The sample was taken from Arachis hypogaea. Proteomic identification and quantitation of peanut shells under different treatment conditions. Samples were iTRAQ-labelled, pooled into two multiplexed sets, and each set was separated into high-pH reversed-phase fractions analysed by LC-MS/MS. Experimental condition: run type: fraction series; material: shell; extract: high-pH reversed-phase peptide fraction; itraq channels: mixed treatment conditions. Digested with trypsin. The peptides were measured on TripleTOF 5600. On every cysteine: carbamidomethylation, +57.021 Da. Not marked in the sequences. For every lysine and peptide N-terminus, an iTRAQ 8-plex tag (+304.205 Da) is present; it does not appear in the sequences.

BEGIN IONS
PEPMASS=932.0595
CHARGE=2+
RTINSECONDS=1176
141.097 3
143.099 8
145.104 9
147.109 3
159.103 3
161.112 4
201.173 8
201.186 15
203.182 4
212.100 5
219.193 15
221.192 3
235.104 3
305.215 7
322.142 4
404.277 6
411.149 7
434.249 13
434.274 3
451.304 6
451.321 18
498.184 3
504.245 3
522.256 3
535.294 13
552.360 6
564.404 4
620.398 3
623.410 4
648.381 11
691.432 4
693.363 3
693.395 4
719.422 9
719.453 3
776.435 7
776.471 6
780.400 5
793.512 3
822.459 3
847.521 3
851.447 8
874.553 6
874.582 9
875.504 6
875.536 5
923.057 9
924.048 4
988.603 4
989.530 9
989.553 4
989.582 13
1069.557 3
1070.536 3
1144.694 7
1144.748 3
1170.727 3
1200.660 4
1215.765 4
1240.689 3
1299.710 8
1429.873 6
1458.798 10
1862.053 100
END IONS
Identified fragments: b1 (434.249); y1 (451.321); b2 (535.294); y2 (564.404); a3 (620.398); b3 (648.381); b4 (719.422); b5 (776.435); y5 (874.553); b6 (875.504); precursor-H2O++ (923.057); y6 (988.603); b7 (989.553); b8-NH3 (1069.557); y8 (1144.694); b9 (1200.660); b10 (1299.710); y11 (1429.873)
Sequence: ETLAGVNPNVIK
Match confidence: 99%
Mass error: -2.3 ppm | Share of listed intensity explained: 28% | Bond coverage: 10 of 11 | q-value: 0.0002